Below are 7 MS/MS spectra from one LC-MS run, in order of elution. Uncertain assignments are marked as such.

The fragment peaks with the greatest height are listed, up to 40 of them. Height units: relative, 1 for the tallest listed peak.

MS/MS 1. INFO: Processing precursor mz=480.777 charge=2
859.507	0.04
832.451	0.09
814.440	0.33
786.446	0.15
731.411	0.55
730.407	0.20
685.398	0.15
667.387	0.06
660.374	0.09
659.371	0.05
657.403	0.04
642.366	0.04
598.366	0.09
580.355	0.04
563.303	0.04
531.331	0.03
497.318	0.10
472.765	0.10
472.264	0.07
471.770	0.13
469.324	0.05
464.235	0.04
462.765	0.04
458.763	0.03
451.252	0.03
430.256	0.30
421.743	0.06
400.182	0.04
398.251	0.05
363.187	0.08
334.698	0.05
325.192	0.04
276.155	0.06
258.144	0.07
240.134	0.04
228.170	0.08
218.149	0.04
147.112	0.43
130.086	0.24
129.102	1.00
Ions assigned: y1 = 147.11; y2 = 276.16; y3 = 363.19; y4 = 464.24; y5 = 563.30; b3 = 398.25; b4 = 497.32; b5 = 598.37; b6 = 685.40; b7 = 814.44; y1-H2O = 129.10; y1-NH3 = 130.09; y2-H2O = 258.14; b5-H2O = 580.36; b6-H2O = 667.39; a4 = 469.32; a6 = 657.40; a7 = 786.45; parent-H2O^2 = 471.77; parent-NH3^2 = 472.26
Possible peptides:
- RLQVTSEK, confident
Chemical formula: C40H73N13O14
Bond coverage: 5 of 7
Precursor neutral mass: 959.539 Da
Order not shown by the fragments: R1-Q3

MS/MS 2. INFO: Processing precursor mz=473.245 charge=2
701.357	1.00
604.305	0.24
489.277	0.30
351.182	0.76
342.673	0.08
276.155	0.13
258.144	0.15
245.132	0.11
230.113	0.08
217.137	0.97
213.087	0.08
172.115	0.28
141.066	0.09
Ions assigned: y4 = 489.28; y5 = 604.31; y6 = 701.36; y6^2 = 351.18; b2 = 245.13; y6-NH3^2 = 342.67; a2 = 217.14; internal-PD = 213.09
Possible peptides:
- MIPDNSLR, fairly confident
Chemical formula: C39H68N12O13S
Bond coverage: 3 of 7
Precursor neutral mass: 944.475 Da
Order not shown by the fragments: M1-I2, N5-R8

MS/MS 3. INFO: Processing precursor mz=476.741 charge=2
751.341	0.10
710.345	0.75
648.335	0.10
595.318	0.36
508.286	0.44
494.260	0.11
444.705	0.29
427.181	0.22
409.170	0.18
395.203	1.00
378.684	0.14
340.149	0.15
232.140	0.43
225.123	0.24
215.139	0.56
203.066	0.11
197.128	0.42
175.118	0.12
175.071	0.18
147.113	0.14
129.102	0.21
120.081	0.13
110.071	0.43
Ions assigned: y1 = 175.12; y2 = 232.14; y3 = 395.20; y4 = 508.29; y5 = 595.32; y6 = 710.35; b2-H2O = 225.12; b3-H2O = 340.15; b4-H2O = 427.18; a2 = 215.14; internal-DS-CO = 175.07; internal-DS = 203.07
Possible peptides:
- ELDSLYGR, confident
Chemical formula: C41H65N11O15
Bond coverage: 6 of 7
Precursor neutral mass: 951.467 Da
Order not shown by the fragments: E1-L2

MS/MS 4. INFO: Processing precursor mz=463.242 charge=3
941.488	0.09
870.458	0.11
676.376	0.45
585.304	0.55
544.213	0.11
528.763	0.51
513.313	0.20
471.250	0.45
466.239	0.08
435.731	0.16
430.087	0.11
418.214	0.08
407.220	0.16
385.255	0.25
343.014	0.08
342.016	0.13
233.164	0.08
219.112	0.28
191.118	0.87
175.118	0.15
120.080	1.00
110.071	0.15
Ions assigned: y1 = 175.12; y3 = 385.26; y4 = 513.31; y5 = 676.38; y6^2 = 407.22; y7 = 870.46; y7^2 = 435.73; y8 = 941.49; y8^2 = 471.25; y9^2 = 528.76; y10^2 = 585.30; b2 = 219.11; a2 = 191.12; immonium H = 110.07; immonium F = 120.08
Possible peptides:
- AFLDAGHYQPLR, confident
Chemical formula: C64H94N18O17
Bond coverage: 9 of 11
Precursor neutral mass: 1386.704 Da
Order not shown by the fragments: A1-F2, P10-L11

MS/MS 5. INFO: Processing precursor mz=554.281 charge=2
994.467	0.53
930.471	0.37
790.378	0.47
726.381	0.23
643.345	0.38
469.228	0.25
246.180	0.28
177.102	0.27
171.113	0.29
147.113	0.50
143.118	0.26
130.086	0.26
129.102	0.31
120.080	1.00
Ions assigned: y1 = 147.11; y2 = 246.18; y5 = 643.35; y6 = 790.38; y7^2 = 469.23; y8 = 994.47; b2 = 171.11; y1-H2O = 129.10; y1-NH3 = 130.09; y6-CH4SO = 726.38; y8-CH4SO = 930.47; a2 = 143.12; immonium F = 120.08
Possible peptides:
- LGFM[+15.9949]SFYVK, confident
Chemical formula: C54H78N10O13S
Bond coverage: 6 of 8
Precursor neutral mass: 1106.547 Da
Order not shown by the fragments: S5-Y7

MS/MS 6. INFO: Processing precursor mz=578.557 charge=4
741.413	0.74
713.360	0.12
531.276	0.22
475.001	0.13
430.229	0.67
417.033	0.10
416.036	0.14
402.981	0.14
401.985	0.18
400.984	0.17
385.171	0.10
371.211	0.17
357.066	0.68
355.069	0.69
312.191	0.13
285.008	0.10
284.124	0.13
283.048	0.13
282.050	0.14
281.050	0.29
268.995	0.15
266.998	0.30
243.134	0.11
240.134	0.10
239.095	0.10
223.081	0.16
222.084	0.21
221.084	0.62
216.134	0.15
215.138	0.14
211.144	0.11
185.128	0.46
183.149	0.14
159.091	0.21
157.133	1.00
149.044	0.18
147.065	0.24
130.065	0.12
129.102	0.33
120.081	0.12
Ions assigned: y4 = 430.23; y5 = 531.28; y7 = 741.41; y7^2 = 371.21; b2 = 185.13; y1-H2O = 129.10; a2 = 157.13; internal-PAA = 240.13; internal-PAD = 284.12; internal-PLT = 312.19; internal-TPAD = 385.17; immonium F = 120.08; immonium W = 159.09
Possible peptides:
- ALEFSKPAAWQNNLPLTPADK, tentative
Precursor neutral mass: 2310.199 Da

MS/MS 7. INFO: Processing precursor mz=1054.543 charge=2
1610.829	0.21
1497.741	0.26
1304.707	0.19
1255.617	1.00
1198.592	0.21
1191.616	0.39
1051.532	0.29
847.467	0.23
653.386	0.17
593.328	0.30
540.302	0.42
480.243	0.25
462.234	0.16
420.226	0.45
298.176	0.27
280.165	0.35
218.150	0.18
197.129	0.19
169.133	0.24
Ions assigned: y2 = 218.15; y4 = 420.23; y9 = 847.47; y11 = 1051.53; y12 = 1198.59; y13 = 1255.62; y15 = 1497.74; y16 = 1610.83; y13-CH4SO = 1191.62; y14-CH4SO = 1304.71; b5-H2O = 480.24; b6-H2O = 593.33; internal-PV-CO = 169.13; internal-PV = 197.13; internal-PVT-H2O = 280.17; internal-PVT = 298.18; internal-PVTLE = 540.30; internal-PVTLEI = 653.39
Possible peptides:
- EAPVTLEIGFGM[+15.9949]GASLVAMAK, fairly confident
Chemical formula: C93H154N22O29S2
Bond coverage: 8 of 20
Precursor neutral mass: 2107.071 Da
Order not shown by the fragments: E1-T5, E7-I8, G11-M12, G13-V17, A18-M19, A20-K21

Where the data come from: This one is from Escherichia coli. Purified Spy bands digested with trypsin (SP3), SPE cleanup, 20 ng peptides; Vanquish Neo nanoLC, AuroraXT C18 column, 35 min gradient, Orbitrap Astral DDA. Proteins were digested with trypsin. The instrument used was Orbitrap Astral.